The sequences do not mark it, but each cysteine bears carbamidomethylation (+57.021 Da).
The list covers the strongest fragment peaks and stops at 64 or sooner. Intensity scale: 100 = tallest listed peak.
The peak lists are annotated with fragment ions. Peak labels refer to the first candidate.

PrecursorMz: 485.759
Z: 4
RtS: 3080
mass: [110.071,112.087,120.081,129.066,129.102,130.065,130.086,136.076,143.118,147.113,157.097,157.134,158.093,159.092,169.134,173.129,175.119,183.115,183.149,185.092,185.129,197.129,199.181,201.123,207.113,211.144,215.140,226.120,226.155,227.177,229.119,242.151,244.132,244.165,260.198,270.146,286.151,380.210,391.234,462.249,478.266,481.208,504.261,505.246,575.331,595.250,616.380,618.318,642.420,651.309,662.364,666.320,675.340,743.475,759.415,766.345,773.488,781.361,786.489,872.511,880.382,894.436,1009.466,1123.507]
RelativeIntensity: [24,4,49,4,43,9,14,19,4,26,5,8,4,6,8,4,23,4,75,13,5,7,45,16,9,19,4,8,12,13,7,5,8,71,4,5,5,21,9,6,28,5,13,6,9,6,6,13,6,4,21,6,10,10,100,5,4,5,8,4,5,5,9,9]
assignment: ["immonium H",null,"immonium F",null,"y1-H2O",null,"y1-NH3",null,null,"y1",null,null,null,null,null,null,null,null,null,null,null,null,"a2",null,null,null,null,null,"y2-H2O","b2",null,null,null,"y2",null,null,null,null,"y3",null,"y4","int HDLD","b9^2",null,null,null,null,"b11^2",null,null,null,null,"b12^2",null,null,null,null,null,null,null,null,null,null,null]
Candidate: IIDKDGIHDLDNISFPK 99%
Formula: C87H138N22O28; Intensity explained: 41%; Cleavages seen: 8 of 16; Order taken from the database: D3-D9, L10-D11

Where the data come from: This sample is of Oryctolagus cuniculus origin. Digest: trypsin. MS used: Orbitrap Exploris 240.